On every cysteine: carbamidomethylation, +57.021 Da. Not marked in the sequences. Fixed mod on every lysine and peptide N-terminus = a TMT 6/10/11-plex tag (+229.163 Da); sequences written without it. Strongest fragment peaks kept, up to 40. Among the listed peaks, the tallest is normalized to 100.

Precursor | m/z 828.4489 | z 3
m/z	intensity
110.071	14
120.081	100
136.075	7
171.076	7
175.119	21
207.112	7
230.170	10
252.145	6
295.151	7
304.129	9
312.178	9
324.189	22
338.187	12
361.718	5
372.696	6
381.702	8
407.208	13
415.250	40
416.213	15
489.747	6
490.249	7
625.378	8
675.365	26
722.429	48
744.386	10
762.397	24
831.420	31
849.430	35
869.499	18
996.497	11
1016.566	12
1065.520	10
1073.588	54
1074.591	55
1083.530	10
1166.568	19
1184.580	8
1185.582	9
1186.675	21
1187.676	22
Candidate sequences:
* ANPYSSFSTLLGFFPSIIHR	99%
Chemical formula: C115[13C]4H176N27[15N]O30 | Monoisotopic mass: 2482.3212 Da | Intensity explained: 85% | Cleavages seen: 15 of 19 | Precursor neutral mass: 2482.325 Da | Residues the ladder does not order: A1-N2, P3-Y4, S16-I18
Peaks accounted for: immonium F (120.081), y9 iso1 (1074.591), y9 (1073.588), y6 (722.429), b2 (415.250), b6 (849.430), b6-18 (831.420), b4 (675.365), b5 (762.397), y10 iso1 (1187.676), y10 (1186.675), y1 (175.119), b9-18 (1166.568), y7 (869.499), immonium H (110.071), y8 (1016.566), b7 (996.497), b8-18 (1065.520), b5-18 (744.386), b8 (1083.530), tag ion (230.170), y2 (312.178), b9 iso1 (1185.582), y5 (625.378), b9 (1184.580), y2-17 (295.151), immonium Y (136.075), y6^2 (361.718)

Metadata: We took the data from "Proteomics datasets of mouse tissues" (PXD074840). Taxonomy: Mus musculus. The sample: strain: C57BL/6N; sex: male and female mixed in TMT set. Digestion of the proteins employed trypsin. Mass spectrometer Orbitrap Exploris 240, fragmentation HCD.